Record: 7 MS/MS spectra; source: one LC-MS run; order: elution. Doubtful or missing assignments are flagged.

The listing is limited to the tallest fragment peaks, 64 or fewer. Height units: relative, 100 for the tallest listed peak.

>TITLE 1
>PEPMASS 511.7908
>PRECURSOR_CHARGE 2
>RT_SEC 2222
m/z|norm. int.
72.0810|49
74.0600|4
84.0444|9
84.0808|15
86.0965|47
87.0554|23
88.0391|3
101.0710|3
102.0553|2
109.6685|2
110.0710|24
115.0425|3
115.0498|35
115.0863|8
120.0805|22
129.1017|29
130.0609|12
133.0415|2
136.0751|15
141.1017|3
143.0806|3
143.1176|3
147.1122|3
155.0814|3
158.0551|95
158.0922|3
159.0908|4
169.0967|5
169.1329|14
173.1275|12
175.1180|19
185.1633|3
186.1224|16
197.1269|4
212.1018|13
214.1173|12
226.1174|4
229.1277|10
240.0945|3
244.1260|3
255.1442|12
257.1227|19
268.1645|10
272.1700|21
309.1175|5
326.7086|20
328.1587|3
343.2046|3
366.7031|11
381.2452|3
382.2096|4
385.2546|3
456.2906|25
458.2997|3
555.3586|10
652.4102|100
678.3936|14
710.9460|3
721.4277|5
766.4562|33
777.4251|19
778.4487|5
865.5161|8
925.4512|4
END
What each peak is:
mz,ion
72.0810,immonium V
86.0965,immonium L/I
87.0554,immonium N
130.0609,a1
158.0551,b1
158.0922,y1-NH3
169.1329,PV-CO internal
175.1180,y1
186.1224,VN-CO internal
197.1269,PV internal
212.1018,NP internal
214.1173,VN internal
229.1277,a2
240.0945,b2-NH3
255.1442,y2-NH3
257.1227,b2
268.1645,PVA internal
272.1700,y2
326.7086,y6 2+
381.2452,PVAL internal
382.2096,NPVA internal
385.2546,y3
456.2906,y4
555.3586,y5
652.4102,y6
766.4562,y7
865.5161,y8
Candidate sequences:
1. (carb)-NVNPVALPR - very high
Mass error: +0.2 ppm
Precursor neutral mass: 1021.567 Da

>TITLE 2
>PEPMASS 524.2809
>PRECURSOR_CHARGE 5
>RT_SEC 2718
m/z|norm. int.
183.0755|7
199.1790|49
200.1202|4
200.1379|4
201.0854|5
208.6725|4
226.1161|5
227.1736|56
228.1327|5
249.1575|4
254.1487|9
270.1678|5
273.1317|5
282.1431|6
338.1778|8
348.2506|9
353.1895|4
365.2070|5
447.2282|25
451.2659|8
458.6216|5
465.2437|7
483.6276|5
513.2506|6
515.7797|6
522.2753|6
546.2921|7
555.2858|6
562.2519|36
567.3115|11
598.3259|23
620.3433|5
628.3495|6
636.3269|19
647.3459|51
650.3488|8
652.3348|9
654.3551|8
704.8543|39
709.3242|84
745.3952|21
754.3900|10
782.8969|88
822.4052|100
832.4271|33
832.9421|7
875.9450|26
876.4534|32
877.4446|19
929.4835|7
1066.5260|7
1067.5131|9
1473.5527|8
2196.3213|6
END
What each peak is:
mz,ion
183.0755,b2-H2O
201.0854,b2
254.1487,GPV internal
282.1431,b3-H2O
338.1778,y2
451.2659,y3
465.2437,y7 2+
522.2753,y13 3+
546.2921,b12-H2O 2+
555.2858,y14 3+
598.3259,y4
647.3459,y10 2+
652.3348,b7-H2O
704.8543,y11 2+
745.3952,y5
754.3900,y12 2+
782.8969,y13 2+
832.4271,y6
875.9450,y15 2+
876.4534,y15 2+ iso1
929.4835,y7
1066.5260,y8
Candidate sequences:
1. EAVANKGPVSVGVDARHPSFFLYR with an M+1 precursor - high
Precursor neutral mass: 2616.368 Da (M+1 peak)

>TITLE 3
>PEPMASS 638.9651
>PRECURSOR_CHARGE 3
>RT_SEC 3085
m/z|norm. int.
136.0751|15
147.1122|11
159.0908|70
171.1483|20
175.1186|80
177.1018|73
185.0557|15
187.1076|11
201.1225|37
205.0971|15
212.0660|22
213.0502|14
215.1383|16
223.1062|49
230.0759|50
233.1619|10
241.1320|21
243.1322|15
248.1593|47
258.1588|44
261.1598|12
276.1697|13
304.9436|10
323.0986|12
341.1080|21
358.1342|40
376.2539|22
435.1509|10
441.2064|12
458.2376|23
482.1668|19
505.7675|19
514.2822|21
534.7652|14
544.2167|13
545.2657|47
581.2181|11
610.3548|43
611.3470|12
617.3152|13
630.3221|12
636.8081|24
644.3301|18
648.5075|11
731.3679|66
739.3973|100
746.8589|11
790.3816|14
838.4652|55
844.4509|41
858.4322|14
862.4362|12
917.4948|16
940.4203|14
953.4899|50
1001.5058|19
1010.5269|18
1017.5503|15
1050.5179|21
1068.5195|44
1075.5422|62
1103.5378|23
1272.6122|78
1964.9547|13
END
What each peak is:
mz,ion
147.1122,y1
159.0908,immonium W
177.1018,GF-CO internal
205.0971,GF internal
212.0660,b2-H2O
213.0502,b2-NH3
230.0759,b2
248.1593,y2
276.1697,FK internal
341.1080,b3-NH3
358.1342,b3
376.2539,y3
435.1509,GFDD internal
534.7652,y9 2+
544.2167,b4
610.3548,y5
636.8081,y11 2+
739.3973,y6
838.4652,y7
953.4899,y8
1050.5179,y9-H2O
1068.5195,y9
1272.6122,y11
Candidate sequences:
1. DNQWVGFDDVESFKTK - very high
Mass error: -3.2 ppm
Precursor neutral mass: 1913.873 Da

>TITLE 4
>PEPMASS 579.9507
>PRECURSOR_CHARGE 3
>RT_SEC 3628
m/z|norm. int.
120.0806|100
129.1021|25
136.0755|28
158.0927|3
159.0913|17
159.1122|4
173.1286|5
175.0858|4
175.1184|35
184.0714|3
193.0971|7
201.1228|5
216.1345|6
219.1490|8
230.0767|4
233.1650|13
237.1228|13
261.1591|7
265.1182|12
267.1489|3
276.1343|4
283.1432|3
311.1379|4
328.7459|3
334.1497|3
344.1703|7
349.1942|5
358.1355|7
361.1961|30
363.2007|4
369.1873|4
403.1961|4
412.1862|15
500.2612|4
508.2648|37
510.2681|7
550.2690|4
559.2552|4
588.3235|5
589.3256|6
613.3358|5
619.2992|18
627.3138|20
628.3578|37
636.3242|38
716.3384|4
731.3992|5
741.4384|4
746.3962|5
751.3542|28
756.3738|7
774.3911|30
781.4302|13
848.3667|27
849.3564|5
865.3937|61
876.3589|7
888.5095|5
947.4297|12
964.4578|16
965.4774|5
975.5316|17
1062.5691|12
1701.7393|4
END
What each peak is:
mz,ion
120.0806,immonium F
136.0755,immonium Y
158.0927,y1-NH3
159.0913,immonium W
175.1184,y1
216.1345,b2
230.0767,ND internal
237.1228,TY-CO internal
265.1182,TY internal
276.1343,QF internal
283.1432,YF-CO internal
311.1379,YF internal
344.1703,y2-NH3
358.1355,NDQ internal
361.1961,y2
412.1862,TYF internal
508.2648,y3
559.2552,TYFF internal
619.2992,y4-NH3
627.3138,b5
636.3242,y4
751.3542,y5
756.3738,b6-H2O
774.3911,b6
848.3667,y6-NH3
865.3937,y6
947.4297,y7-NH3
964.4578,y7
Candidate sequences:
1. SKTYFFVNDQFWR - very high
Mass error: -0.5 ppm
Precursor neutral mass: 1736.830 Da

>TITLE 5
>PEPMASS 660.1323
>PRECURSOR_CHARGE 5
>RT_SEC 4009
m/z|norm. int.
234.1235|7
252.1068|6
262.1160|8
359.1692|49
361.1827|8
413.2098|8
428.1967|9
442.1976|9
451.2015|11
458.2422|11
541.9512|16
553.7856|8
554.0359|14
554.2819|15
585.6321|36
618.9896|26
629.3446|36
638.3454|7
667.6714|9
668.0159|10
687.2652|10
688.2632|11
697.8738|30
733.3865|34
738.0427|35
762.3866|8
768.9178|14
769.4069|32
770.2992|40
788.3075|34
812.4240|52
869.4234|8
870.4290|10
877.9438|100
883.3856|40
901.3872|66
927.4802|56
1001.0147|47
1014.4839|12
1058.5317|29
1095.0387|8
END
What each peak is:
mz,ion
234.1235,NF-CO internal
252.1068,b3
262.1160,NF internal
359.1692,PNF internal
361.1827,NFV internal
442.1976,b9-H2O 2+
451.2015,b9 2+
541.9512,y15 3+
585.6321,y16 3+
629.3446,y11 2+
667.6714,y18 3+
687.2652,b7
697.8738,y12 2+
733.3865,y13 2+
738.0427,y20 3+
768.9178,y14 2+
770.2992,b8-H2O
788.3075,b8
812.4240,y15 2+
869.4234,y16-NH3 2+
877.9438,y16 2+
883.3856,b9-H2O
901.3872,b9
927.4802,y17 2+
1001.0147,y18 2+
1014.4839,b10
Candidate sequences:
1. GGHFC(cam)GATLIAPNFVMSAAHC(cam)VANVNVRAVR - high
Mass error: -0.8 ppm
Precursor neutral mass: 3295.625 Da

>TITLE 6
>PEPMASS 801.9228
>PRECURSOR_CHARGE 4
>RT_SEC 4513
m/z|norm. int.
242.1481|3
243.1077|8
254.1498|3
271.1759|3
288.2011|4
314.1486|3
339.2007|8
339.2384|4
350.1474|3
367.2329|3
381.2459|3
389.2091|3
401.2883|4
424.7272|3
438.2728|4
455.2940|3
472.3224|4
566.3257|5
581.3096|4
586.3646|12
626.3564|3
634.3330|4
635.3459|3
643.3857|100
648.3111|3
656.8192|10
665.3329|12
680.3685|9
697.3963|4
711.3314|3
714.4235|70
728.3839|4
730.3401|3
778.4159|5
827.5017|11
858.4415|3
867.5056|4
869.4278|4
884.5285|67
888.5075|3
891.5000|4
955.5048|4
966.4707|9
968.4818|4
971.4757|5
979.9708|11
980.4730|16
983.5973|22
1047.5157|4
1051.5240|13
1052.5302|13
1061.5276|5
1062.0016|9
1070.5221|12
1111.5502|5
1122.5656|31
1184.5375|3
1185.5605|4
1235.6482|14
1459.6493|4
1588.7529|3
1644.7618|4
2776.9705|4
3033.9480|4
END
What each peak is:
mz,ion
242.1481,LQ internal
243.1077,QN internal
271.1759,y2-NH3
288.2011,y2
339.2007,PLQ internal
350.1474,WY internal
401.2883,y3
438.2728,b4
455.2940,y4-NH3
472.3224,y4
566.3257,b5
586.3646,y5
626.3564,y6-NH3
643.3857,y6
680.3685,b6
697.3963,y7-NH3
714.4235,y7
827.5017,y8
867.5056,y9-NH3
884.5285,y9
955.5048,b8
971.4757,b16-H2O 2+
980.4730,b16 2+
983.5973,y10
1052.5302,b9-H2O
1062.0016,b17 2+
1070.5221,b9
1111.5502,b18 2+
1588.7529,b13
Candidate sequences:
1. VPLQQNFQDNQFQ(deam)GKWYVVGLAGNAILR - low
2. VPLQQNFQDNQFQGKWYVVGLAGNAILR with an M+1 precursor - very low
3. VPLQQNFQDN(deam)QFQGKWYVVGLAGNAILR - very low
Precursor neutral mass: 3203.662 Da

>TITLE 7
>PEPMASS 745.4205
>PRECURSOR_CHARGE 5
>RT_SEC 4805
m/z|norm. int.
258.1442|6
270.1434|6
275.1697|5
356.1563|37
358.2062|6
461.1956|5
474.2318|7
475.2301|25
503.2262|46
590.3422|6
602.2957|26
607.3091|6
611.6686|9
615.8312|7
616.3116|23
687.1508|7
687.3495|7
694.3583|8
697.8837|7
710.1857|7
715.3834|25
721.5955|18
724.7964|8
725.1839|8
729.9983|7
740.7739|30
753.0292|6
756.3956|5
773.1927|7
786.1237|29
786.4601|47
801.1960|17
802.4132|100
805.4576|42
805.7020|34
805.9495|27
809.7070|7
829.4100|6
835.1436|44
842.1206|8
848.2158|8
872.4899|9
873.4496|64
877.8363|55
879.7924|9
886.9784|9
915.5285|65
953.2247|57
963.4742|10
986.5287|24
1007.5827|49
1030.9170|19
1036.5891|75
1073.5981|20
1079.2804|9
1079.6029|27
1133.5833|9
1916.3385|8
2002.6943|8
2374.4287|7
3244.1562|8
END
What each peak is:
mz,ion
258.1442,SGL internal
356.1563,b4-H2O
786.1237,y20 3+
786.4601,y20 3+ iso1
835.1436,y21 3+
877.8363,y22 3+
886.9784,b16 2+
915.5285,y23 3+
953.2247,y24 3+
1007.5827,y25 3+
1036.5891,y26 3+
1079.2804,y27 3+
Candidate sequences:
1. TQSGLQSYLLQFHGLVRLVHQERTLAFPLTIR with an M+1 precursor - high
Precursor neutral mass: 3722.066 Da (M+1 peak)

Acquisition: The sample was obtained from Homo sapiens. The sample: material: urine; method: MStern blot, Q Exactive, 75 min gradient, DDA. Proteins were subjected to digestion with trypsin. Precursors were fragmented using HCD.